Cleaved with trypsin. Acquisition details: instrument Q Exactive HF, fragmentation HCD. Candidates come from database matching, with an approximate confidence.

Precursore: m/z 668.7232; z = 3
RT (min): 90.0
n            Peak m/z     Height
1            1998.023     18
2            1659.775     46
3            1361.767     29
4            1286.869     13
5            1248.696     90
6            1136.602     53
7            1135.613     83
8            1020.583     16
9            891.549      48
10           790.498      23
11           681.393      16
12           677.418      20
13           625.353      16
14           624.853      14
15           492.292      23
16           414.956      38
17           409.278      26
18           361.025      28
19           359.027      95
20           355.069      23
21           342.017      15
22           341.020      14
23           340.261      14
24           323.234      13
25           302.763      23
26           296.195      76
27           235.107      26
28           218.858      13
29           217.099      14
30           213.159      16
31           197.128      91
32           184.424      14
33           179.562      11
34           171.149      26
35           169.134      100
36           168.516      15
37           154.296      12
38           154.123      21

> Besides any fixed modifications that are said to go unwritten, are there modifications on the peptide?
Yes, record carbamidomethylation on K13.

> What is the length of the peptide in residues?
Peptide length = 17 residues.

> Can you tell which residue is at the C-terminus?
Arginine, written R.

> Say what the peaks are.
y10 at 1248.70, y9 at 1135.61, int PVV at 296.20, y7 at 891.55, y11 at 1361.77, int IPVV at 409.28, b2 at 235.11, y4 at 492.29, y6 at 790.50, y5 at 677.42, y8 at 1020.58, y10^2+ M+1 at 625.35, y11^2+ at 681.39, b2-18 at 217.10, y10^2+ at 624.85

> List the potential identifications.
FSIPVVLLDETLK(cam)FVAR (confidence 0.90)

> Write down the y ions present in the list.
y4, y5, y6, y7, y8, y9, y10 and y11.

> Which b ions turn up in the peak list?
b2.